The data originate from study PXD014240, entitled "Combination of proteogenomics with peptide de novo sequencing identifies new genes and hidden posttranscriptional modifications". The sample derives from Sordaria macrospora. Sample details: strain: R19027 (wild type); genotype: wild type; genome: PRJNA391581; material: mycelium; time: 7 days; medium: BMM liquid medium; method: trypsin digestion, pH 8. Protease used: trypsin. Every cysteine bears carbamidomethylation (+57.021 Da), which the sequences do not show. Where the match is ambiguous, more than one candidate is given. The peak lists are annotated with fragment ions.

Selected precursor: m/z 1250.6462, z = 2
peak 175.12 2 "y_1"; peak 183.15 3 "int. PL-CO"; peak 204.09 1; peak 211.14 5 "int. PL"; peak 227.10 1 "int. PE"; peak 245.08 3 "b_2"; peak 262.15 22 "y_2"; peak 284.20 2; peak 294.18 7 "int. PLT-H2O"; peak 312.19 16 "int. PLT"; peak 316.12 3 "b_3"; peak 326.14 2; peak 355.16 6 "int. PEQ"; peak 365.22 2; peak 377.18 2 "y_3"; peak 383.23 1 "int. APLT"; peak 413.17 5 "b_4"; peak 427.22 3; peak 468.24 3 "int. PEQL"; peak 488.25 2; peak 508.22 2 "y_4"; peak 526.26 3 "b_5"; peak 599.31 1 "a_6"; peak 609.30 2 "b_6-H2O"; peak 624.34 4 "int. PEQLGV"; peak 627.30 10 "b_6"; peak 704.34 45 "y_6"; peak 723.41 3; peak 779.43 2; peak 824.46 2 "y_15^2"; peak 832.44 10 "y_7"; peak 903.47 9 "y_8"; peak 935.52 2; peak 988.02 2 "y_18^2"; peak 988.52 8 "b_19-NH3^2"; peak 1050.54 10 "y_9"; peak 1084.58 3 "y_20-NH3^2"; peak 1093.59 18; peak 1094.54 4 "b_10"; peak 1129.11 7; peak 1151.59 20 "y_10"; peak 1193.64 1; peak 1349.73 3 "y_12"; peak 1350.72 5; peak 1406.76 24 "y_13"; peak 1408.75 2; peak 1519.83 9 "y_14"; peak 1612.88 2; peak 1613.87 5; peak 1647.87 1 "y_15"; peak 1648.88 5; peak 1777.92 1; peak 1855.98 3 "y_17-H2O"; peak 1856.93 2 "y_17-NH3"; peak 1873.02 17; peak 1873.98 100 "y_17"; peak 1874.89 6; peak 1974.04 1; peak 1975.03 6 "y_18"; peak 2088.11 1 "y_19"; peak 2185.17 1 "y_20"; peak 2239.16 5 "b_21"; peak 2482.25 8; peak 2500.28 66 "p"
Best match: DEAPLTPEQLGVVTFAKPVMDSR
How sure: 99%
PTMs: none
Molecular formula: C110H178N28O36S
Monoisotopic mass: 2499.2679 Da
Error: +4.0 ppm
Explained intensity: 82%
Bond coverage: 18 of 22
Protein match: Uncharacterized protein (SMACR_12071, A0A8S8ZY69)
Taxon: Sordaria macrospora
Neutral mass: 2499.278 Da